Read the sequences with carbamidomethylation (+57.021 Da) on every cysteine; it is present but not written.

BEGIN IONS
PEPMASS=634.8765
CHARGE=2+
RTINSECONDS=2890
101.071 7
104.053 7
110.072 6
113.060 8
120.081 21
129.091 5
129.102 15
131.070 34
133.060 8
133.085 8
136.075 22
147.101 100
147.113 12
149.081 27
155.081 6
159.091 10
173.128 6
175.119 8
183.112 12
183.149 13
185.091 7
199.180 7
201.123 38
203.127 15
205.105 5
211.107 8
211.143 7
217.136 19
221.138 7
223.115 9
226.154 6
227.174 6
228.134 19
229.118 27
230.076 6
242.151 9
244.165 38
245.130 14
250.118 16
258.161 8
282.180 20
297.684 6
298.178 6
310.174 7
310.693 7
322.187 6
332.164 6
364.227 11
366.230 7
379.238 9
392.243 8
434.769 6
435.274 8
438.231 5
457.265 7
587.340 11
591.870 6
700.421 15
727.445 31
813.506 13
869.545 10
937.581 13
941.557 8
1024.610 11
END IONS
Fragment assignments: y2 at 244.165 | a2 at 201.123 | b2 at 229.118 | y6 at 700.421 | y1-18 at 129.102 | y7 at 813.506 | y1 at 147.113 | y5 at 587.340 | b2-18 at 211.107 | y8 at 941.557 | immonium Q at 101.071 | int ILTE at 457.265 | b3-18 at 310.174 | y2-18 at 226.154 | b4-18 at 438.231
Sequences that fit:
#1 EVVQILTEIPK: 99%
PTMs: none | Molecular formula: C58H101N13O18 | Precursor mass error: -0.2 ppm | Intensity explained: 26% | Precursor neutral mass: 1267.738 Da

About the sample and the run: Taxonomy: Arabidopsis thaliana. Recorded for this sample: material: anthers; time: flower stage 12-15; genotype: QQS overexpression (35S:QQS-GFP); extract: anti-GFP immunoprecipitation. Digest: trypsin. Fragmentation was carried out by HCD, with LTQ as the instrument.